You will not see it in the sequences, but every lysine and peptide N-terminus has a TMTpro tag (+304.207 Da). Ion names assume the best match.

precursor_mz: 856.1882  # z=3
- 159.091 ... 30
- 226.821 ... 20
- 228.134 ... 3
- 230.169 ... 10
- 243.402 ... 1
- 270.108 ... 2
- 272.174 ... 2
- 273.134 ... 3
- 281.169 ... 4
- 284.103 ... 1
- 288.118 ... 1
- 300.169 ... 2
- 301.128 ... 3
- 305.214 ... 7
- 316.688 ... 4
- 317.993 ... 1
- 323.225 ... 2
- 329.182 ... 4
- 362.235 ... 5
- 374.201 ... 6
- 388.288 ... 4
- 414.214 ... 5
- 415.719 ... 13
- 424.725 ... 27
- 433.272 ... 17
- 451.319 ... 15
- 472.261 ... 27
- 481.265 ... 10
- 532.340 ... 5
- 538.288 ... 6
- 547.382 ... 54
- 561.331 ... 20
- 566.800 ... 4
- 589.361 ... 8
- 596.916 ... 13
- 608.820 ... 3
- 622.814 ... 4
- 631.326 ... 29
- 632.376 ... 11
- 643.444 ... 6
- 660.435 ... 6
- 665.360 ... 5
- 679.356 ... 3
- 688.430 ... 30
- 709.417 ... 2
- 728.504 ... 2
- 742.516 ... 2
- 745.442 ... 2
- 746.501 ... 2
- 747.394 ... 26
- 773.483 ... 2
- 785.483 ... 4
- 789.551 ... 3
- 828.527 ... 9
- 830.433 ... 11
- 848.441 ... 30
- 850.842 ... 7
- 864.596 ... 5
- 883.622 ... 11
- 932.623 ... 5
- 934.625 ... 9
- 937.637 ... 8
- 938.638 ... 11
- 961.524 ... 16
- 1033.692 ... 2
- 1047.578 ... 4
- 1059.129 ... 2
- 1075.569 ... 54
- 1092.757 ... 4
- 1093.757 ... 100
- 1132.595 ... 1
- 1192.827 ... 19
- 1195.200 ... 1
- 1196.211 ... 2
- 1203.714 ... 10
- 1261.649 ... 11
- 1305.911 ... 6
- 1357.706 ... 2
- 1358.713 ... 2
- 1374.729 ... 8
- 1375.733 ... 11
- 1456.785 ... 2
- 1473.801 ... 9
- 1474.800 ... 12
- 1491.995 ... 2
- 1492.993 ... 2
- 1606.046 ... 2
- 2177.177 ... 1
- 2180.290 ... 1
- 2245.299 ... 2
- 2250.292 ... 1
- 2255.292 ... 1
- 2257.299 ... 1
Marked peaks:
| m/z | ion |
|---|---|
| 451.32 | y1 +K |
| 883.62 | y2 +K |
| 1093.76 | y4 +PL |
| 547.38 | y4 2+ |
| 1192.83 | y5 +V |
| 596.92 | y5 2+ |
| 1305.91 | y6 +L |
| 1492.00 | y7 +W |
| 746.50 | y7 2+ |
| 1606.05 | y8 +N |
| 362.24 | b1 +G |
| 433.27 | b2 +A |
| 561.33 | b3 +Q |
| 747.39 | b5 +AD |
| 848.44 | b6 +T |
| 961.52 | b7 +L |
| 1075.57 | b8 +N |
| 1261.65 | b9 +W |
| 1374.73 | b10 +L |
| 1473.80 | b11 +V |
| 1059.13 | y13-NH3 2+ |
| 830.43 | b6-H2O |
| 1357.71 | b10-NH3 |
| 1456.79 | b11-NH3 |
| 1047.58 | a8 |
| 228.13 | int LN |
| 270.11 | int ADT-H2O |
| 272.17 | int WL-CO |
| 273.13 | int NW-CO |
| 288.12 | int ADT |
| 300.17 | int WL |
| 301.13 | int NW |
| 329.18 | int TLN |
| 414.21 | int LNW |
| 643.44 | int PLK |
| 742.52 | int VPLK |
| 159.09 | Imm-W |
| 305.21 | whole tag |
| 1358.71 | b10-NH3 isotope |
| 1375.73 | b10 isotope |
| 1474.80 | b11 isotope |
| 1492.99 | y7 isotope |
Peptide candidates:
1. GAQADTLNWLVPLKK (prob. 99%)
Precursor mass error: -1.4 ppm; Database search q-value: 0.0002; Organism: Bdellovibrio bacteriovorus; Residues whose order the peaks leave open: A4-D5, P12-L13

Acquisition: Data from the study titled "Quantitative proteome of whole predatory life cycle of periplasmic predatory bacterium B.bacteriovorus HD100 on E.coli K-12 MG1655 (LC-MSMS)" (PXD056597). The material is from Bdellovibrio bacteriovorus HD100. Sample details: strain: HD100 and K-12 MG1655; material: cell pellet; genotype: wild type; medium: Ca/HEPES buffer. Digestion enzyme: trypsin. These spectra were measured on Orbitrap Fusion Lumos.